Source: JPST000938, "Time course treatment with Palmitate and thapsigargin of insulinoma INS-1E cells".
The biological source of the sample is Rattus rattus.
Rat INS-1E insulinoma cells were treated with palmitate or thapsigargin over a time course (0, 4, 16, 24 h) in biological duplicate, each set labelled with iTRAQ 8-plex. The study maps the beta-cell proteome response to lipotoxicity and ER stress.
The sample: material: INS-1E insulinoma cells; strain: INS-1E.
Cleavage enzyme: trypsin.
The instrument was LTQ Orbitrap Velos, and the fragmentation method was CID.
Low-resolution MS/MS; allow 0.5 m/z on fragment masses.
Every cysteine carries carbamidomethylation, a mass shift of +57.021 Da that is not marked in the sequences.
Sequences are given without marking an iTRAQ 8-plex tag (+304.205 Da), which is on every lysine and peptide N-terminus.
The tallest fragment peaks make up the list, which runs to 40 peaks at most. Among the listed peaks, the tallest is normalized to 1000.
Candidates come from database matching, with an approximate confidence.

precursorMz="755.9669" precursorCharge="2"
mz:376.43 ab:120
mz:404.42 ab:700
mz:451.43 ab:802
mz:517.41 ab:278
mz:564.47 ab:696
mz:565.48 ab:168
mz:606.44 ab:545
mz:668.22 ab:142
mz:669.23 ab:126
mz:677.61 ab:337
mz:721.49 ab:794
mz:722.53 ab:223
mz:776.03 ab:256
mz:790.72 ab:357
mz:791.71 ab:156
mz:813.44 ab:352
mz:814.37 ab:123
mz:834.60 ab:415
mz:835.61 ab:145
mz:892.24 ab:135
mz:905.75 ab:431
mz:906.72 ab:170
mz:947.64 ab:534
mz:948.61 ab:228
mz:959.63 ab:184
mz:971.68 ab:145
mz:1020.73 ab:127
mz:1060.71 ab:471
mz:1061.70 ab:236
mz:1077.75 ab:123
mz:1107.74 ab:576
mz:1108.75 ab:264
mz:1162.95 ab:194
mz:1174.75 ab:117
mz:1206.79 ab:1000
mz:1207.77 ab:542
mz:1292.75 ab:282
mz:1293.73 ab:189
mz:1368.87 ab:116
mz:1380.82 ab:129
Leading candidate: VSDDIIIK 0.99
Modifications: only the fixed ones
Molecular formula: C54[13C]14H119N15[15N]2O20
Share of listed intensity explained: 66%
Bond coverage: 7 of 7
Observed mass: 1509.919 Da
Peaks accounted for: 451.43 -> y1, 721.49 -> b4, 404.42 -> b1, 564.47 -> y2, 1107.74 -> y7, 606.44 -> b3, 947.64 -> b6, 1060.71 -> b7, 905.75 -> y5, 834.60 -> b5, 790.72 -> y4, 677.61 -> y3, 1108.75 -> y7 iso1, 1061.70 -> b7 iso1, 948.61 -> b6 iso1, 722.53 -> b4 iso1, 906.72 -> y5 iso1, 565.48 -> y2 iso1, 791.71 -> y4 iso1, 835.61 -> b5 iso1, 1020.73 -> y6, 376.43 -> a1